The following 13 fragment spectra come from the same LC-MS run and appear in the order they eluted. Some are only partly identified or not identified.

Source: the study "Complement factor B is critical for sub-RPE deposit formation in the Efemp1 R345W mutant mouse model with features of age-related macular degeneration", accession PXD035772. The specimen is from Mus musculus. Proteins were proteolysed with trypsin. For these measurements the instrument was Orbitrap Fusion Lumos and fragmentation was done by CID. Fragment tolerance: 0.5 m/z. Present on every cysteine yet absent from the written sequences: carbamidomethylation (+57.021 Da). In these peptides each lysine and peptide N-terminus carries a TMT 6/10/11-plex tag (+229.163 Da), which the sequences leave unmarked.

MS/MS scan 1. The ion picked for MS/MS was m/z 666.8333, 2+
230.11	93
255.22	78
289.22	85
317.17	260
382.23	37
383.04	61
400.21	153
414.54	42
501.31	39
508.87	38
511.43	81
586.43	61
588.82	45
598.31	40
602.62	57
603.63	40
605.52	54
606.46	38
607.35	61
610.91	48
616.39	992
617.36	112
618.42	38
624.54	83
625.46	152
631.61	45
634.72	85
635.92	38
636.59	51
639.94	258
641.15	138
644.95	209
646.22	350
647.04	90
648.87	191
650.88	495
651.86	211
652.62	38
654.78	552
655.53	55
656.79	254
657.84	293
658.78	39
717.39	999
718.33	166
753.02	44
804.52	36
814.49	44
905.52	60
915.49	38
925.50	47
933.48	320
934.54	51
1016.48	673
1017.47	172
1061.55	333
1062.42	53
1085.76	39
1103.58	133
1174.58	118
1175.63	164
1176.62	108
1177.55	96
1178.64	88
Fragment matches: y3 +QPR = 400.21, y6 +TSE = 717.39, y9 +PSD = 1016.48, y9^2 = 508.87, b1 +S = 317.17, b3 +PS = 501.31, b6 +DTS = 804.52, b7 +E = 933.48, b8 +Q = 1061.55, y2-NH3 = 255.22, y3-H2O = 382.23, y7-H2O = 814.49, b7-H2O = 915.49, a1 = 289.22, a7 = 905.52, y5 or b4 = 616.39, precursor-H2O^2 = 657.84, y6+i = 718.33, b7+i = 934.54, y9+i = 1017.47, b8+i = 1062.42
Putative peptide: SPSDTSEQPR (0.99)
Protein match: Phosphatidylinositol 4-phosphate 5-kinase type-1 gamma (Pip5k1c, O70161)
Position in protein: 538-547

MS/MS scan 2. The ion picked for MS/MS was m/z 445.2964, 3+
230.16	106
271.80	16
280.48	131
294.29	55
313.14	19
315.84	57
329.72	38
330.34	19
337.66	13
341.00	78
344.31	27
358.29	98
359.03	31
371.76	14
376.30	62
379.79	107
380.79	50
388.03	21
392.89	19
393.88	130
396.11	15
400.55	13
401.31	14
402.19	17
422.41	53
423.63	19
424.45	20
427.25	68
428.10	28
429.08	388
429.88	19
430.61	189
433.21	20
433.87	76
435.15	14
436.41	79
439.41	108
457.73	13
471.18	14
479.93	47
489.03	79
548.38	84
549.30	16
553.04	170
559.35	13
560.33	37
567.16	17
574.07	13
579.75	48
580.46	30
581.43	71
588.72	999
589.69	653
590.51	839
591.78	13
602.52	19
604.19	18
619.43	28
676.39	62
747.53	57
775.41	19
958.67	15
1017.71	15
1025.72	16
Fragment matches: y1 +K = 376.30, y3 +TA = 548.38, y4 +A = 619.43, y5 +G = 676.39, y6 +A = 747.53, b1^2 +K = 294.29, b4^2 +AGA = 393.88, b6^2 +TA = 479.93, y1-H2O or b3^2 = 358.29, precursor-H2O^3 = 439.41, y3+i = 549.30
Putative peptide: KAGATAK (0.90)
Protein match: Troponin T, fast skeletal muscle (Tnnt3, Q9QZ47)
Position in protein: 258-264

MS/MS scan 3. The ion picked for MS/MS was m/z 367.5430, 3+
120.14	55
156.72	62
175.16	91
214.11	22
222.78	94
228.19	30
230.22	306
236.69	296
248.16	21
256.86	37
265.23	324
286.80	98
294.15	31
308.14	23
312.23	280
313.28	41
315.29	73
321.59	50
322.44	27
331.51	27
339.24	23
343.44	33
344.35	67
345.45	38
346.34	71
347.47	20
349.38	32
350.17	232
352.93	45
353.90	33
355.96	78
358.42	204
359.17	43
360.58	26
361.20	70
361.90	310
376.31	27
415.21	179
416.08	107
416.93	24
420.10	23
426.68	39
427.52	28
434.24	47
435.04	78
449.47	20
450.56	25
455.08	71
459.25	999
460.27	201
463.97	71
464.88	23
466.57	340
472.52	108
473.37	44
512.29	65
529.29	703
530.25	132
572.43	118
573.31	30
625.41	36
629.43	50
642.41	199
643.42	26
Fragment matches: y1 +R = 175.16, y2 +H = 312.23, y3 +F = 459.25, y3^2 = 230.22, y4 +L = 572.43, y4^2 = 286.80, y5 +G = 629.43, b2^2 +NQ = 236.69, b3 +G = 529.29, b3^2 = 265.23, b4 +L = 642.41, y2-H2O = 294.15, b3-NH3 = 512.29, precursor-H2O^3 = 361.90, imm F = 120.14, y3+i = 460.27, b3+i = 530.25, y4+i = 573.31, b4+i = 643.42
Putative peptide: NQGLFHR (0.99)
Protein match: Death-inducer obliterator 1 (Dido1, Q8C9B9)
Position in protein: 734-740

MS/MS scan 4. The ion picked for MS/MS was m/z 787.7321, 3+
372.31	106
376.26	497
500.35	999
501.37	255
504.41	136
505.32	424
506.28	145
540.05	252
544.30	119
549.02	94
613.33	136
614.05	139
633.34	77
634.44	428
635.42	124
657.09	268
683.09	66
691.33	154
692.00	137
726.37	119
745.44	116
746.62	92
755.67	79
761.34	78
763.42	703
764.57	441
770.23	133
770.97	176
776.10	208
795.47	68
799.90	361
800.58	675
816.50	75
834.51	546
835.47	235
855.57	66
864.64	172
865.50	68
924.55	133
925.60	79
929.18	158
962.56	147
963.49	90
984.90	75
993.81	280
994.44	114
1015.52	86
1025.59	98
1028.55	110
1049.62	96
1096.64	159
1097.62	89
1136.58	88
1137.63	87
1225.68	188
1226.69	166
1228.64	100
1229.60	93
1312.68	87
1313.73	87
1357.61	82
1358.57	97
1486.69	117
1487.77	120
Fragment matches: y1 +K = 376.26, y2 +E = 505.32, y3 +E = 634.44, y4 +E = 763.42, y5 +A = 834.51, y6 +Q = 962.56, y7 +S = 1049.62, y8 +S = 1136.58, y9^2 +E = 633.34, b2 +AA = 372.31, b3 +Q = 500.35, b6 +PPT = 795.47, b7 +E = 924.55, b8 +T = 1025.59, b9 +A = 1096.64, b9^2 = 549.02, b10 +E = 1225.68, b10^2 = 613.33, b11 +S = 1312.68, b11^2 = 657.09, b14^2 +SQA = 799.90, b15^2 +E = 864.64, b16^2 +E = 929.18, b17^2 +E = 993.81, y4-H2O = 745.44, y5-H2O = 816.50, b9-H2O^2 = 540.05, b13-H2O^2 = 755.67, b15-H2O^2 = 855.57, b3+i = 501.37, y2+i = 506.28, y3+i = 635.42, y5+i = 835.47, b7+i = 925.60, y6+i = 963.49, b9+i = 1097.62, b10+i = 1226.69, b11+i = 1313.73
Putative peptide: AAQPPTETAESSQAEEEK (0.99)
Protein match: Neuromodulin (Gap43, P06837)
Position in protein: 182-199

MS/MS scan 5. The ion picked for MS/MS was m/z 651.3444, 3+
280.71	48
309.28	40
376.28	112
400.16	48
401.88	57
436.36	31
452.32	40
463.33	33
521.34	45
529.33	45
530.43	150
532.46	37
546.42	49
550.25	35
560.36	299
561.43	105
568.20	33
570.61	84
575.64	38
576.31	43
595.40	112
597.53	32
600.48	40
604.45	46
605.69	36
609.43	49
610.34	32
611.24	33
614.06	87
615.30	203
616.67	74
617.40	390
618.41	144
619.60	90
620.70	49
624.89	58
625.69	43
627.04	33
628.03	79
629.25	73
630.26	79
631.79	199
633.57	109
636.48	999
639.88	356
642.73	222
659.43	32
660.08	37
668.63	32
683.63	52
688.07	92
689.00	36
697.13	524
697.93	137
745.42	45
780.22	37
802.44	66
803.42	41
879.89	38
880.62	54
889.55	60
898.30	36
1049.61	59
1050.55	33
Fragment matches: y1 +K = 376.28, y2 +S = 463.33, y3 +P = 560.36, y4 +G = 617.40, y7^2 +TGQ = 452.32, y8^2 +C = 532.46, b3 +VTV = 529.33, b7 = 889.55, b8 +C = 1049.61, b12^2 = 697.13, b10-H2O^2 = 595.40, b12-H2O^2 = 688.07, y3+i = 561.43, y4+i = 618.41, b8+i = 1050.55
Putative peptide: VTVGDTSCTGQGPSK (0.99)
Protein match: RISC-loading complex subunit TARBP2 (Tarbp2, P97473)
Position in protein: 66-80

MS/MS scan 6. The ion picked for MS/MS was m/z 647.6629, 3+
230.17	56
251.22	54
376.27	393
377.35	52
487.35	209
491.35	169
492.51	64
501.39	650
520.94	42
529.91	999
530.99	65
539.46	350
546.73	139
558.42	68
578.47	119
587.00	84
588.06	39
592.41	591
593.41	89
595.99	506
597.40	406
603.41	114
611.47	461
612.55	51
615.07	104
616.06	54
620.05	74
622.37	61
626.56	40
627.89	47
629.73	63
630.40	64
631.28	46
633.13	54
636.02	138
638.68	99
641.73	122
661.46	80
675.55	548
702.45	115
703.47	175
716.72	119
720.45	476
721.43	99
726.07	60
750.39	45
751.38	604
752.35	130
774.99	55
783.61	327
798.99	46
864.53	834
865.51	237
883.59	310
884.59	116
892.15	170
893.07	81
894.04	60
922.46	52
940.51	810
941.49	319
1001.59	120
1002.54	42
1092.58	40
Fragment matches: y1 +K = 376.27, y2 +D = 491.35, y3 +T = 592.41, y4 +Q = 720.45, y5 +Y = 883.59, y6 +G = 940.51, y7^2 +H = 539.46, y8^2 +L = 595.99, y11^2 +NYE = 798.99, b3 +DNY = 622.37, b4 +E = 751.38, b5 +L = 864.53, b6 +H = 1001.59, b6^2 = 501.39, b7^2 +G = 529.91, b8^2 +Y = 611.47, b9^2 +Q = 675.55, b10^2 +T = 726.07, b11^2 +D = 783.61, y4-H2O = 702.45, y4-NH3 = 703.47, y8-H2O^2 = 587.00, b7-H2O^2 = 520.94, precursor-H2O^3 = 641.73, y1+i = 377.35, y2+i = 492.51, y3+i = 593.41, y4+i = 721.43, b4+i = 752.35, y5+i = 884.59, y6+i = 941.49, b6+i = 1002.54
Putative peptide: DNYELHGYQTDK (0.99)

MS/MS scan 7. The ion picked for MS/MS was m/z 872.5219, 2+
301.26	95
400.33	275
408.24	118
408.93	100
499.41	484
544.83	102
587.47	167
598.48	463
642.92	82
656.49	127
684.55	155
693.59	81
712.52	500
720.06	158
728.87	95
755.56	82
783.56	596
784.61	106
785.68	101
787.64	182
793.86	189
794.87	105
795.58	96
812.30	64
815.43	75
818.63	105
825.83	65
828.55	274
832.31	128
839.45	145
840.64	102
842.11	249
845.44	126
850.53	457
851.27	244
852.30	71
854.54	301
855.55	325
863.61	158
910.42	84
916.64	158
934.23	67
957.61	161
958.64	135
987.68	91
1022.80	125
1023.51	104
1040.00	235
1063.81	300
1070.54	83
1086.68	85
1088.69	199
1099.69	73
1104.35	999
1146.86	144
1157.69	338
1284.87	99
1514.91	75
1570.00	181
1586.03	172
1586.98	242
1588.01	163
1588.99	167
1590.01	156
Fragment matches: y6 = 656.49, y8 +AT = 828.55, y9 +E = 957.61, y10 +E = 1086.68, y11 +A = 1157.69, b1 +K = 587.47, b3 +AE = 787.64, b4 +E = 916.64, b5 +A = 987.68, b6 +T = 1088.69, b8 +PV = 1284.87, b8^2 = 642.92, b9^2 +T = 693.59, b11 +AL = 1570.00, precursor-H2O^2 = 863.61
Putative peptide: KAEEATPVTALR (0.99)

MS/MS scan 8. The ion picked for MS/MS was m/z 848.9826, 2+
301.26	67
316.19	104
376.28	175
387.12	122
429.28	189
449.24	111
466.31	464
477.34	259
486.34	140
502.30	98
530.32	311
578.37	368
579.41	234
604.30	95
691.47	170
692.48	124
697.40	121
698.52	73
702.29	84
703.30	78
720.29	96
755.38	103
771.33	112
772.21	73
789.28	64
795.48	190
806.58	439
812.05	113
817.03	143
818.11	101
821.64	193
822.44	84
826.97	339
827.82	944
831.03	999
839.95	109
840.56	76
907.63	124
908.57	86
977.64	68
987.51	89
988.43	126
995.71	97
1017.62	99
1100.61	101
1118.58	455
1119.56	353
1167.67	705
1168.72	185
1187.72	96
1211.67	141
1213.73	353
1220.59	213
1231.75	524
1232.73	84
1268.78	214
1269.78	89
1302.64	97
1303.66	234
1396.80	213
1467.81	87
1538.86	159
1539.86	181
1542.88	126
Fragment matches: y4 = 466.31, y5 +I = 579.41, y10 = 1167.67, y11 +T = 1268.78, y12 +Q = 1396.80, b1 +A = 301.26, b2 +Q = 429.28, b3 +T = 530.32, b5 +PQ = 755.38, b7 +VY = 1017.62, b8 +T = 1118.58, b9 +I = 1231.75, y4-NH3 = 449.24, b8-H2O = 1100.61, b9-H2O = 1213.73, a3 = 502.30, precursor-H2O^2 = 839.95, b8+i = 1119.56, y10+i = 1168.72, b9+i = 1232.73, y11+i = 1269.78
Putative peptide: AQTPQVYTIPPPR (0.99)

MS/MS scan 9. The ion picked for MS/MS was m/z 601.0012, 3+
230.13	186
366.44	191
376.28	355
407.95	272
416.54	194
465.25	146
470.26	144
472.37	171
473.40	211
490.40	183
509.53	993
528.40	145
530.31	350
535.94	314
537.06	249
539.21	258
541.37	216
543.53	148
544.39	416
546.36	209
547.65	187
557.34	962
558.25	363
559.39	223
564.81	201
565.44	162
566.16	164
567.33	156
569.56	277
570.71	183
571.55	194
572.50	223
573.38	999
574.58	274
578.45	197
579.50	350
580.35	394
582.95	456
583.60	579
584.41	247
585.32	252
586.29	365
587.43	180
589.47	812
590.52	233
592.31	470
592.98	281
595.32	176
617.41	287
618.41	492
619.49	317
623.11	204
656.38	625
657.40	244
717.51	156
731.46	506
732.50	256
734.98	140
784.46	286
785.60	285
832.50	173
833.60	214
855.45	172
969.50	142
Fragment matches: y4 = 470.26, y5 +S = 557.34, y6 +V = 656.38, y7 +Q = 784.46, y8 +A = 855.45, y9 +N = 969.50, y10^2 +T = 535.94, y11^2 +I = 592.31, b2 +FL = 490.40, b3 +Q = 618.41, b4 +I = 731.46, b5 +T = 832.50, b7^2 +NA = 509.53, b8^2 +Q = 573.38, b9^2 +V = 623.11, b11^2 +SH = 734.98, b2-H2O = 472.37, precursor-H2O^3 = 595.32, y5+i = 558.25, y6+i = 657.40, b4+i = 732.50
Putative peptide: FLQITNAQVSHTGR (0.99)
Protein match: Hemicentin-1 (Hmcn1, D3YXG0)
Position in protein: 2533-2546

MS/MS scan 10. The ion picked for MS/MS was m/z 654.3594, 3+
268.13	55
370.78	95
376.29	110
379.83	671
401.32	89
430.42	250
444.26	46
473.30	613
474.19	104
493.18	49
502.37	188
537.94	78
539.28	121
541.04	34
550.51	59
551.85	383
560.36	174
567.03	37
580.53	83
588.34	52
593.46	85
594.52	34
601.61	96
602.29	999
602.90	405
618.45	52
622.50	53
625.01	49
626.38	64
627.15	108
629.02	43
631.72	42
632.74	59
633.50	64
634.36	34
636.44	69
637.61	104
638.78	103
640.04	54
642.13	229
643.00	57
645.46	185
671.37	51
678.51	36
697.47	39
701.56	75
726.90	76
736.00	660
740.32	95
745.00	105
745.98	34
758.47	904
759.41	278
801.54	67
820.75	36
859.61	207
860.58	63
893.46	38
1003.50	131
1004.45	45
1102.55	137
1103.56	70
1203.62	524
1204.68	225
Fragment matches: y1 +K = 376.29, y2 +P = 473.30, y3 +S = 560.36, y5 +PT = 758.47, y5^2 = 379.83, y6 +T = 859.61, y6^2 = 430.42, b2 +VD = 444.26, b5 +PIM(ox) = 801.54, b5^2 = 401.32, b7 +SD = 1003.50, b7^2 = 502.37, b8 +V = 1102.55, b8^2 = 551.85, b9 +T = 1203.62, b9^2 = 602.29, b11^2 +PT = 701.56, b12^2 +S = 745.00, y10-H2O^2 = 645.46, b4-H2O = 636.44, b9-H2O^2 = 593.46, b10-H2O^2 = 642.13, b12-H2O^2 = 736.00, a4 = 626.38, y2+i = 474.19, y6+i = 860.58, b7+i = 1004.45, b8+i = 1103.56, b9+i = 1204.68
Putative peptide: VDPIM(ox)SDVTPTSPK (0.99)
Protein match: Nascent polypeptide-associated complex subunit alpha, muscle-specific form (Naca, P70670)
Position in protein: 811-824

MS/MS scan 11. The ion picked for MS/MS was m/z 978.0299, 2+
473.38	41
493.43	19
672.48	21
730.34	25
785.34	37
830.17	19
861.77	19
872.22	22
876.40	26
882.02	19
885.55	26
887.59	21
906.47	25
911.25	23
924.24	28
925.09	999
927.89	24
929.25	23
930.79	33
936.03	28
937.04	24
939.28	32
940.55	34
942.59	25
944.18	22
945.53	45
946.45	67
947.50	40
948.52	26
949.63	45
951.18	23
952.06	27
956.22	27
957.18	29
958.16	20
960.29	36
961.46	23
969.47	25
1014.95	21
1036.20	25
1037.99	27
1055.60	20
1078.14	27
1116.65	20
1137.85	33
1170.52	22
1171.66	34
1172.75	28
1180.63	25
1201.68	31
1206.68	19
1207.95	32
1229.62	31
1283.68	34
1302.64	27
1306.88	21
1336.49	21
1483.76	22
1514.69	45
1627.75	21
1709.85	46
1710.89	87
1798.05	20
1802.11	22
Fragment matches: y7 = 1170.52, y8 +L = 1283.68, b4 = 672.48, b5 +L = 785.34, b9-NH3 = 1302.64
Putative peptide: VITELYQENEMK (0.55); other (0.45)

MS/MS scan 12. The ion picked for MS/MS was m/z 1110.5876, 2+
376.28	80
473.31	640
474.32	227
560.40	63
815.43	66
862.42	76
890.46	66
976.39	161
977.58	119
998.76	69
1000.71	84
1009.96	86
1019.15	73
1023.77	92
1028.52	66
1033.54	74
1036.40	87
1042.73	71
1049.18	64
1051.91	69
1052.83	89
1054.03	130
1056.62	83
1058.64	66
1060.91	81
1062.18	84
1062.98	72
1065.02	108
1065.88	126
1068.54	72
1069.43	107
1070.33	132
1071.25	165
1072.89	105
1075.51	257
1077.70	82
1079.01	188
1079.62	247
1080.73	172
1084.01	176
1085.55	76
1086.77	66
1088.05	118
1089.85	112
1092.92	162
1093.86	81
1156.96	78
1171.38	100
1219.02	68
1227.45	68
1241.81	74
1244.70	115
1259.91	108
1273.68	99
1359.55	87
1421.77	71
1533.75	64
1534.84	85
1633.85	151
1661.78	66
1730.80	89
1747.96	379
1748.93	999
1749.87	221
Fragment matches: y1 +K = 376.28, y2 +P = 473.31, y9 = 1244.70, b6 = 862.42, b7 +N = 976.39, b10 +PAE = 1273.68, b12 +FI = 1533.75, b14 +VD = 1747.96, y7-H2O = 1058.64, b8-NH3 = 1056.62, b14-NH3 = 1730.80, y2+i = 474.32, b7+i = 977.58
Putative peptide: SGCTINNPAEFIVDPK (0.90)
Protein match: Filamin-B (Flnb, Q80X90)
Position in protein: 658-673

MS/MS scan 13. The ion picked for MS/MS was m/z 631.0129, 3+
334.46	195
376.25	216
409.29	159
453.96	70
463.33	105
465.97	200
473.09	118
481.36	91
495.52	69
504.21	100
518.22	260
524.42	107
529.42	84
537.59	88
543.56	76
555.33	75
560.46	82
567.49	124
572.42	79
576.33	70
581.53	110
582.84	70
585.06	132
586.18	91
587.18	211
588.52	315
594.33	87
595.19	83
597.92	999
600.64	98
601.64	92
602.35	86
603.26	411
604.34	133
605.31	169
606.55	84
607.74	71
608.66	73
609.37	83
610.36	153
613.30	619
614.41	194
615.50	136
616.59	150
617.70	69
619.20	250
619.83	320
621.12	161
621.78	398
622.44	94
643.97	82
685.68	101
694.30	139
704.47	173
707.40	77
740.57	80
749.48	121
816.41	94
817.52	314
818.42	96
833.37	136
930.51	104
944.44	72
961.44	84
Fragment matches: y3 +SNR = 376.25, y4 +Q = 504.21, y5 +T = 605.31, y7 +NN = 833.37, y8 +Q = 961.44, y8^2 = 481.36, y10^2 +LL = 594.33, b4 = 704.47, b5 +L = 817.52, b6 +L = 930.51, y8-NH3 = 944.44, y11^2 or b9^2 = 643.97, b5+i = 818.42
Putative peptide: FVEVLLQNNTQSNR (0.99)
Protein match: Sterile alpha motif domain-containing protein 9-like (Samd9l, Q69Z37)
Position in protein: 285-298